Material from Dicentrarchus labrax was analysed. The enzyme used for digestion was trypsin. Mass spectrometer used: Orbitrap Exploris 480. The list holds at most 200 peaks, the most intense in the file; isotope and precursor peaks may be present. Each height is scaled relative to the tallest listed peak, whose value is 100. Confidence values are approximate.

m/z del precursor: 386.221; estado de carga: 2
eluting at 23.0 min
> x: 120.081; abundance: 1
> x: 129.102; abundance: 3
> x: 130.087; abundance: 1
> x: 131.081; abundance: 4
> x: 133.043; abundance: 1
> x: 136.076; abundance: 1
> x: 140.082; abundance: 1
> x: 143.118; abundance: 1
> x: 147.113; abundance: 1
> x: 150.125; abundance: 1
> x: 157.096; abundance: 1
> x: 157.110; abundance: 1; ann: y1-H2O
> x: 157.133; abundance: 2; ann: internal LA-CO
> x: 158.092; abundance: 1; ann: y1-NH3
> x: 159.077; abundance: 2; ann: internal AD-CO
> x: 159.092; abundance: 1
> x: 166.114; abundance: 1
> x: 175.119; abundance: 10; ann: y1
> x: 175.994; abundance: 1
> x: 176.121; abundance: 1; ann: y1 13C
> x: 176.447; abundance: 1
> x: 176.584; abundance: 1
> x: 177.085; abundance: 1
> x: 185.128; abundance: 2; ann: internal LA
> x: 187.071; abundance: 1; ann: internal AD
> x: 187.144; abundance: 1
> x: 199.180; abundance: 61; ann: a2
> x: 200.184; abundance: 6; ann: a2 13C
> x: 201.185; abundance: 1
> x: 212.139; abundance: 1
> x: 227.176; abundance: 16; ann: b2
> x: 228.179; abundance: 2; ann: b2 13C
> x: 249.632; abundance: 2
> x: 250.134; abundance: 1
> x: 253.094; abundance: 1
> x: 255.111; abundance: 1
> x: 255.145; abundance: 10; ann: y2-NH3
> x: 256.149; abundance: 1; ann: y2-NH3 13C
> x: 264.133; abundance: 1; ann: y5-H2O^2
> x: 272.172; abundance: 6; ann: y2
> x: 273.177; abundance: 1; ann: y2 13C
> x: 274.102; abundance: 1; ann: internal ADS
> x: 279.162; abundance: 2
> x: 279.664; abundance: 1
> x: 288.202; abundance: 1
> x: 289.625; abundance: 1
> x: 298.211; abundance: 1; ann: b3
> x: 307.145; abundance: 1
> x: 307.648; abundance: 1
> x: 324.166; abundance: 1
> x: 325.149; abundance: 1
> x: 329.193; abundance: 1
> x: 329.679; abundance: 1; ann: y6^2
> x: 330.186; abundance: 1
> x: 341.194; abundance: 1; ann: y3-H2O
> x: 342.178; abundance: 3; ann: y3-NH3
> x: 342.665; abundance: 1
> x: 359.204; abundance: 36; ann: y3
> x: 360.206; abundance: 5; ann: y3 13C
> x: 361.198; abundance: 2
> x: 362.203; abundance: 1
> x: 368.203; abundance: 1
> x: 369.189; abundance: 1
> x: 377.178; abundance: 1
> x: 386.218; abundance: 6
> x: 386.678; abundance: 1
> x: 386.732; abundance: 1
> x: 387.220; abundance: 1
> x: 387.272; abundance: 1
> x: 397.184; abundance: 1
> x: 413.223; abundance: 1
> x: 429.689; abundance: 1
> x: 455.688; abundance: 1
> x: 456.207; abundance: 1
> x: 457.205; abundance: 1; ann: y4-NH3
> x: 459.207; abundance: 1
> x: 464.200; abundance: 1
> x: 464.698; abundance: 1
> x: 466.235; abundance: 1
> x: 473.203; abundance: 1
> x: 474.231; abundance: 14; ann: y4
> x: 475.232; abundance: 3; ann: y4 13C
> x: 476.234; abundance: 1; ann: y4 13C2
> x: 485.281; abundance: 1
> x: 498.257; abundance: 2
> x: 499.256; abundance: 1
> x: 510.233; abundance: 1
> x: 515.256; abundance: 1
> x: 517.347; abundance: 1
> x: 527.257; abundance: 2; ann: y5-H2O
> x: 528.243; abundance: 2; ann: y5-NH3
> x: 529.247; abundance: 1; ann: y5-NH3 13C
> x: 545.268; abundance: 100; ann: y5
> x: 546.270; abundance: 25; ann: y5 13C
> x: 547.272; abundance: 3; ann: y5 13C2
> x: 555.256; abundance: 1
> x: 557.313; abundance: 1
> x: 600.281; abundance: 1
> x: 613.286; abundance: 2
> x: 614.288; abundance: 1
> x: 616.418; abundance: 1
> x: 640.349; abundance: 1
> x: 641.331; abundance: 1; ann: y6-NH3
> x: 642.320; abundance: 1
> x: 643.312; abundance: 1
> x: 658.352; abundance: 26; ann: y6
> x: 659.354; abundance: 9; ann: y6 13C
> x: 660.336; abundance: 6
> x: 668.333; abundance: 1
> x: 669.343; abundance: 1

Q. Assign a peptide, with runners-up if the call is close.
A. LLADSPR
Probability correct: 0.99
Alternatives: none found

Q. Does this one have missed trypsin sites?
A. It has none.

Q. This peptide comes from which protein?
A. Inter-alpha-trypsin inhibitor heavy chain 2 (itih2, A0A8C4NZU9), residues 646 to 652.

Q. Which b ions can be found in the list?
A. b2 and b3.

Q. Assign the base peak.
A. The peak at m/z 545.268 is the ion y5, which here means the last 5 residues (ADSPR), charge 1+.